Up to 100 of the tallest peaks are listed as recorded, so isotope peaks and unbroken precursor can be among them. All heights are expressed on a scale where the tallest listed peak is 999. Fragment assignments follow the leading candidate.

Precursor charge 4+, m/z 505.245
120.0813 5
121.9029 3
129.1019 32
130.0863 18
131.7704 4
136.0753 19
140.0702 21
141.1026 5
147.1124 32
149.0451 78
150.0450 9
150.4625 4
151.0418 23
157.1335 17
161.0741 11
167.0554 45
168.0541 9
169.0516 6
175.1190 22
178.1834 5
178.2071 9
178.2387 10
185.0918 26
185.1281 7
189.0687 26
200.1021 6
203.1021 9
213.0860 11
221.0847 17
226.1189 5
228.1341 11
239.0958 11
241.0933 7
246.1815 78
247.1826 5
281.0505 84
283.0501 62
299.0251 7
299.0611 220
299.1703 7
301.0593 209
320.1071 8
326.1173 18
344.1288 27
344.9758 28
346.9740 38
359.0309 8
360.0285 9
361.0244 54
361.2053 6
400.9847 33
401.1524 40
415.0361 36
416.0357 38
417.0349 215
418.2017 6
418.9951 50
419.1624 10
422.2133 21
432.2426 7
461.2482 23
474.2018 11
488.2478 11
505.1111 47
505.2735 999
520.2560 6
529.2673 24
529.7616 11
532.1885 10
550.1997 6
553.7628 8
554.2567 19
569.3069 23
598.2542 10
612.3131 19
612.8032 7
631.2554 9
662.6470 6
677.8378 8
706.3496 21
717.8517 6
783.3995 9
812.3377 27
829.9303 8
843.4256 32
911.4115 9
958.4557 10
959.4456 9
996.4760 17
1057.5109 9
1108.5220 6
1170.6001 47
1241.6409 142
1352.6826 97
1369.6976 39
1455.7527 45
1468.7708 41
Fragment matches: [(147.1124, "y1"), (246.1815, "y2"), (361.2053, "y3"), (432.2426, "y4"), (569.3069, "y5"), (706.3496, "y6"), (843.4256, "y7"), (422.2133, "y7++"), (958.4557, "y8"), (1057.5109, "y9"), (529.2673, "y9++"), (1170.6001, "y10"), (1241.6409, "y11"), (1369.6976, "y12"), (1468.7708, "y13"), (419.1624, "b4"), (550.1997, "b5"), (129.1019, "y1-H2O"), (130.0863, "y1-NH3"), (520.2560, "y9-H2O++"), (612.3131, "y11-H2O++"), (612.8032, "y11-NH3++"), (1352.6826, "y12-NH3"), (213.0860, "b2-H2O"), (344.1288, "b3-H2O"), (401.1524, "b4-H2O"), (532.1885, "b5-H2O"), (631.2554, "b6-H2O"), (203.1021, "a2"), (299.1703, "internal VQA"), (320.1071, "internal MGM"), (247.1826, "y2 iso1")]
Top candidate: ETMGMVQAIVDHHHADVK (confidence 99%)
PTMs: none
Elemental formula: C85H136N26O27S2
Share of listed intensity explained: 23%
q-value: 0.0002
Observed mass: 2016.951 Da
Order not fixed by the main ion series: E1-G4

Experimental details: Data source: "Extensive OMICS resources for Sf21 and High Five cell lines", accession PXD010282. The study's record names Spodoptera frugiperda and Trichoplusia ni. The sample: strain: High Five; material: cells; extract: tryptic peptides, high pH reversed-phase prefractionated; method: MaxQuant Andromeda peak list, HCD FTMS. The proteins underwent trypsin digestion. Charge deconvolution was applied to those fragments whose charge was readable.